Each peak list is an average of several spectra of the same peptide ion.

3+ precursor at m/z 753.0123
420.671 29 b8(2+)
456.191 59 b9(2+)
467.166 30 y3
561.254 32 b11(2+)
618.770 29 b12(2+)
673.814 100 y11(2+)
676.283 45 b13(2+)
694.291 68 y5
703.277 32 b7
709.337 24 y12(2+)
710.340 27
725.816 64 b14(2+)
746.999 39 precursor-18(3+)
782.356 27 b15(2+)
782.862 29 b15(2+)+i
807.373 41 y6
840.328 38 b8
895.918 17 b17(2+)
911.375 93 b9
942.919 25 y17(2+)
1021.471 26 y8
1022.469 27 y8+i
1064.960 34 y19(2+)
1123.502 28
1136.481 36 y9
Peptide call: KDEGTGDHAPLDDVLNIC(+57.02)C(+57.02)K
Confidence in the match: 99%
Alternatives: none in contention
PTMs: carbamidomethylation on C18 and carbamidomethylation on C19
Elemental formula: C92H149N27O35S2
Calculated mass: 2256.0151 Da
Backbone bonds with an ion: 11 of 19

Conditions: The sample is from Zea mays. Fragmentation was carried out by CID.